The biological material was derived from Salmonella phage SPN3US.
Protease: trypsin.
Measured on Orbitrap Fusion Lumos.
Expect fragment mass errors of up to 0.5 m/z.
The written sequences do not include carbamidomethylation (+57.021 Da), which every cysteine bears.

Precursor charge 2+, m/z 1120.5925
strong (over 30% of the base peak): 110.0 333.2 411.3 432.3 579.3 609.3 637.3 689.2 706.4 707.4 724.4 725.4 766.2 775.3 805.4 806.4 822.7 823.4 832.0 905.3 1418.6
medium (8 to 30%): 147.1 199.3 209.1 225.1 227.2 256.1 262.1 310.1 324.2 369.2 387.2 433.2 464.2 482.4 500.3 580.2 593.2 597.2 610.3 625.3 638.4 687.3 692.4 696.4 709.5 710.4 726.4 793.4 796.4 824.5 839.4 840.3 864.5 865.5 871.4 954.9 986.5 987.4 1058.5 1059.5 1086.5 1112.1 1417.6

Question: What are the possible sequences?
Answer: LLTTAHSVPFDGHATLFVADK
Conf.: 99%

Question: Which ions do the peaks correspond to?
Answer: 147.1 [y1] | 262.1 [y2] | 333.2 [y3] | 432.3 [y4] | 579.3 [y5] | 692.4 [y6] | 793.4 [y7] | 864.5 [y8] | 1058.5 [y10] | 1417.6 [y13] | 709.5 [y13 2+] | 871.4 [y16 2+] | 227.2 [b2] | 500.3 [b5] | 637.3 [b6] | 724.4 [b7] | 823.4 [b8] | 209.1 [b2-H2O] | 310.1 [b3-H2O] | 411.3 [b4-H2O] | 482.4 [b5-H2O] | 706.4 [b7-H2O] | 805.4 [b8-H2O] | 199.3 [a2] | 609.3 [a6] | 696.4 [a7] | 110.0 [immonium H] | 580.2 [y5 isotope] | 707.4 [b7-H2O isotope] | 725.4 [b7 isotope] | 806.4 [b8-H2O isotope] | 824.5 [b8 isotope] | 1059.5 [y10 isotope]

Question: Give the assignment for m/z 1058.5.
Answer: m/z 1058.5 represents y10, namely the last 10 residues (GHATLFVADK), charge 1+.

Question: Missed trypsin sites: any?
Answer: No missed sites.